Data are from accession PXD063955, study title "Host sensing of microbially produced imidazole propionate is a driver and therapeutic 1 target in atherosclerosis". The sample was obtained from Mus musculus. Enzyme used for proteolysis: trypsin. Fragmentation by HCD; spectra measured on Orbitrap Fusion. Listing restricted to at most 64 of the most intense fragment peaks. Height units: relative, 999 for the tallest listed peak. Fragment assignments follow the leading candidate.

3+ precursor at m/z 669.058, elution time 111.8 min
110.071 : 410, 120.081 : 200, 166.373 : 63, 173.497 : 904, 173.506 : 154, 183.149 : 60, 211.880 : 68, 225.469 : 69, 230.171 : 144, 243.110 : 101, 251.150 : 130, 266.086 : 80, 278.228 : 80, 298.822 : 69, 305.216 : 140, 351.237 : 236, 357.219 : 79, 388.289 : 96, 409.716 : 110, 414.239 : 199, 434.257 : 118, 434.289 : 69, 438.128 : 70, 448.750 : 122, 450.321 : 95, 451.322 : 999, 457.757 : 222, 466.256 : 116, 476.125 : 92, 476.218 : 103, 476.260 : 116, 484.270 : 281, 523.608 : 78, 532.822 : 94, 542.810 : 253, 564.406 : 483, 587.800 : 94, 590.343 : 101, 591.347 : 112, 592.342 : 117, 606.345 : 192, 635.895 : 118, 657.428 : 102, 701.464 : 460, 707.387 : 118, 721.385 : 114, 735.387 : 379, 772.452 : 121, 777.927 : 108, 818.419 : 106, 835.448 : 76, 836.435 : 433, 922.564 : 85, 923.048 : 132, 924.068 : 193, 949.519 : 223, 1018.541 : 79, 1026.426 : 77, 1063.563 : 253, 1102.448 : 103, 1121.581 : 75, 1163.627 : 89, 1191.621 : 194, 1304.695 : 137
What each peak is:
y1 +K[+304.2071]: 451.322
y2 +I: 564.406
y3 +H: 701.464
y3 2+: 351.237
y8 2+: 635.895
b1 +[+304.2071]-E: 434.257
b3 +TA: 606.345
b4 +E: 735.387
b5 +T: 836.435
b6 +L: 949.519
b7 +N: 1063.563
b8 +Q: 1191.621
b9 +L: 1304.695
b10 2+ +H: 721.385
b11 2+ +I: 777.927
b5-H2O: 818.419
a4: 707.387
a8: 1163.627
int(NQ): 243.110
int(LH): 251.150
imm(H): 110.071
tag ion: 305.216
Best hit: [+304.2071]-ETAETLNQLHIK[+304.2071] - 99%
Calculated monoisotopic mass: 2004.1501 Da; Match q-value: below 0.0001; Protein match: Ankyrin repeat domain 50 (Ankrd50, F7BE84); Location: 250-261